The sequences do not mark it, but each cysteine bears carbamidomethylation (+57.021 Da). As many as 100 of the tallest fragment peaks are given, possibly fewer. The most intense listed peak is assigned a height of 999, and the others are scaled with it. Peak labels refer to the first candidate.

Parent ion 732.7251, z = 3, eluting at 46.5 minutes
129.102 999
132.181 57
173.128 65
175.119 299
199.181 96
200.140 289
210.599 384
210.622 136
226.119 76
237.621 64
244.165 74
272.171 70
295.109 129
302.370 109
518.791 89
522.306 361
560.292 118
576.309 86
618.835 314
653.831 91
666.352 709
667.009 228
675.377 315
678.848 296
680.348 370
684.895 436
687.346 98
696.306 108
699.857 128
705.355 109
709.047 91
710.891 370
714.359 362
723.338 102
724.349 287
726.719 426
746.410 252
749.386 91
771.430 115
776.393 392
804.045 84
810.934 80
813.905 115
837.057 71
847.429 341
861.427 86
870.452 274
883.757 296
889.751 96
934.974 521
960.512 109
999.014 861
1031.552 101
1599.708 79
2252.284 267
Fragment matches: 999.014 (y18++), 666.352 (y18+++), 934.974 (y17++), 726.719 (parent-H2O+++), 776.393 (y7), 710.891 (b13++), 847.429 (y8), 675.377 (b12++), 618.835 (b11++), 175.119 (y1), 200.140 (b2), 870.452 (y16++), 746.410 (b14++), 699.857 (y13++), 813.905 (y15++), 705.355 (y6), 960.512 (y9), 1031.552 (y10), 687.346 (y6-H2O), 749.386 (y14++), 709.047 (y19+++), 518.791 (b9++), 576.309 (y5), 810.934 (b15++)
Peptide candidates:
  AKKELEVHTEALAAEASKDR	0.99
Theoretical neutral mass: 2195.1546 Da
Mass error: -0.5 ppm
Explained intensity: 51%
Bonds covered: 15 of 19
Source protein: Serine/threonine-protein kinase MRCK alpha (CDC42BPA, Q5VT25)
Protein positions: 627-646
Protein's organism: Homo sapiens
Observed mass: 2195.153 Da

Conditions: The sample originates from Homo sapiens. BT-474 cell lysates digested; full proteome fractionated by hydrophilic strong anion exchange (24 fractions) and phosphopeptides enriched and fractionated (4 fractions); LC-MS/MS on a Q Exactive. Experimental condition: material: cultured breast cancer cells. Proteolytic enzyme: trypsin. Fragmentation | HCD.